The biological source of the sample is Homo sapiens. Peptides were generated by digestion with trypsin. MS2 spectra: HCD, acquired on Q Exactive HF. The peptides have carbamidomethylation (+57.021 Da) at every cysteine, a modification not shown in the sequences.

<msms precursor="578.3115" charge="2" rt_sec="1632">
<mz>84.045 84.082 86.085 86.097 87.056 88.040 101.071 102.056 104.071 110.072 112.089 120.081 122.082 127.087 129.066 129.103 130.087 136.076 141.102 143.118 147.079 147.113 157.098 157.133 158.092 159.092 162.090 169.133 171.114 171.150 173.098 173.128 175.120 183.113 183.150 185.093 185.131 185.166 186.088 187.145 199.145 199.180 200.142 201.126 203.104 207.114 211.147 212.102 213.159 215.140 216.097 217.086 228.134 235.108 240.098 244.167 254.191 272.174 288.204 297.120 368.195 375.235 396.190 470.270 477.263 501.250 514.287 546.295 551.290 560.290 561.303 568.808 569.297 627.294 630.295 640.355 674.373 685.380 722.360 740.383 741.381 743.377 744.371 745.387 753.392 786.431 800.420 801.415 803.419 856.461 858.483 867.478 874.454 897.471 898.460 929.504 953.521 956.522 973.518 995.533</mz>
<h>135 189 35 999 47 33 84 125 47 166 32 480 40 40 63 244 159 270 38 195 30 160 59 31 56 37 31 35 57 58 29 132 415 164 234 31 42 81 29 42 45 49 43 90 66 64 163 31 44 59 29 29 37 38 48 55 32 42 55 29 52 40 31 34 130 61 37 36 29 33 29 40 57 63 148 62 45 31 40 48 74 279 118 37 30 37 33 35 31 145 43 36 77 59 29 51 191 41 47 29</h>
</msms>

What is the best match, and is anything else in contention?
TTPLIEYYR
P(correct): 0.99

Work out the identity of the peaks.
84.045 is immonium E-H2O; 86.097 is immonium L/I; 102.056 is immonium E; 112.089 is immonium R-NH3; 136.076 is immonium Y; 158.092 is y1-NH3; 175.120 is y1; 185.093 is b2-H2O; 203.104 is b2; 477.263 is y7²⁺; 501.250 is y3; 569.297 is p-H2O²⁺; 630.295 is y4; 743.377 is y5; 800.420 is b7-H2O; 856.461 is y6; 953.521 is y7

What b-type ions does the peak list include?
b2.

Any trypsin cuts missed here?
No missed sites.

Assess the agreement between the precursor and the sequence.
Using the theoretical m/z of 578.3059, one obtains an error of +9.7 ppm.

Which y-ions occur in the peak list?
y1, y3, y4, y5, y6 and y7.